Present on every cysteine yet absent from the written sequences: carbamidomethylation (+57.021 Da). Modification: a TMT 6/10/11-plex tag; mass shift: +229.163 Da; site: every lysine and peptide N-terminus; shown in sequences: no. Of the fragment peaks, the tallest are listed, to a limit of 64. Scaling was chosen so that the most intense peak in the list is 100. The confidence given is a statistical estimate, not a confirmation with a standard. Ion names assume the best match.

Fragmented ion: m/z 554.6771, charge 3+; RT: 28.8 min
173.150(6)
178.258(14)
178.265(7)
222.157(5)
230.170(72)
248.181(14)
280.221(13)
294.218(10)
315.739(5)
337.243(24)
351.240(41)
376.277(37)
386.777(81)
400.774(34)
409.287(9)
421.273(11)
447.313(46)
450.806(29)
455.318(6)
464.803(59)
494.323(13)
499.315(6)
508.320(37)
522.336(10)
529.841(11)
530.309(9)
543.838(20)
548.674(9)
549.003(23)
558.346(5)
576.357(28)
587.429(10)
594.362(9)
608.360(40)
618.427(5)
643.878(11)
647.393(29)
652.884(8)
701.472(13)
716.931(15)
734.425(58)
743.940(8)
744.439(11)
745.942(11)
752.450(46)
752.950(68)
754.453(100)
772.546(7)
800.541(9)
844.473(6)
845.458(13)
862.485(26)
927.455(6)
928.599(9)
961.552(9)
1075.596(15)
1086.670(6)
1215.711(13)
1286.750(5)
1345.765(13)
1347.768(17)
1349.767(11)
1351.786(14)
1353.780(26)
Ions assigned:
whole tag: 230.170
b1^2: 294.218
b2^2: 351.240
y1: 376.277
b3^2: 400.774
y2: 447.313
b4^2: 464.803
b5-18^2: 499.315
b5^2: 508.320
b6^2: 543.838
p-18^3: 548.674
p-17^3: 549.003
y3-18: 558.346
y3: 576.357
b1: 587.429
b7^2: 608.360
b8^2: 643.878
y4: 647.393
b2: 701.472
y5: 734.425
a3: 772.546
b3: 800.541
y6-18: 844.473
y6-17: 845.458
y6: 862.485
b4: 928.599
y7: 961.552
y8: 1075.596
b6: 1086.670
b7: 1215.711
b8: 1286.750
Sequences that fit:
- KNVQSAEAK (confidence 0.99)
Calculated monoisotopic mass: 1661.0081 Da; Precursor mass error: +0.9 ppm; Cleavages seen: 8 of 8; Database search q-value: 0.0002; Observed mass: 1661.009 Da; Order taken from the database: none

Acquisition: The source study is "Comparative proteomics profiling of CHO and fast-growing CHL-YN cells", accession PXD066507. The biological source of the sample is Cricetulus griseus. Experimental condition: tmt channels: CHO-K1-IgG cells, CHL-YN-IgG cells, lung tissue (triplicates); fraction: 12. Cleavage enzyme: trypsin. The instrument was Orbitrap Fusion Lumos, and the fragmentation method was HCD.